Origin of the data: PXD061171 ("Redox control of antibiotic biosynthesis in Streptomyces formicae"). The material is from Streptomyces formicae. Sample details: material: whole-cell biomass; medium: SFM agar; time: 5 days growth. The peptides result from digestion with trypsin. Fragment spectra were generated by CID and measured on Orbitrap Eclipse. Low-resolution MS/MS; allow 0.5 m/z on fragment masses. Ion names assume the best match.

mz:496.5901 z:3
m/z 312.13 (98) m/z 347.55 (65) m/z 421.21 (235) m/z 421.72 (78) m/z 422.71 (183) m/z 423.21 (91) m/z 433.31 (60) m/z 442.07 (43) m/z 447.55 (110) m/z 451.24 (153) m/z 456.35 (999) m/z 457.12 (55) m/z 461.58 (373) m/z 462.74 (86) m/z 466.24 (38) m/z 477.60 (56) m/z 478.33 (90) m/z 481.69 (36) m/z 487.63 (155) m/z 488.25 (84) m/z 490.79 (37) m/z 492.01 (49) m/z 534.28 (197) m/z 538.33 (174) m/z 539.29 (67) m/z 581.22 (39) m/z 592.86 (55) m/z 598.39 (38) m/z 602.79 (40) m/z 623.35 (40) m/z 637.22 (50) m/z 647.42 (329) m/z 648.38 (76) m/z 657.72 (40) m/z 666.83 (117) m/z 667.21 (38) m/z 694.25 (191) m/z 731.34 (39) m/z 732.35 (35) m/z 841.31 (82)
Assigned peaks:
347.55: y7++
421.21: y8++
451.24: y4
477.60: y9++
534.28: b3
637.22: y6
647.42: b4
648.38: b4 isotope
666.83: b11++
694.25: y7
841.31: y8
ID: [TMTpro]-TGAIFGGEHSAH [0.99]
Precursor error: -0.3 ppm
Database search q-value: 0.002
Observed mass: 1486.748 Da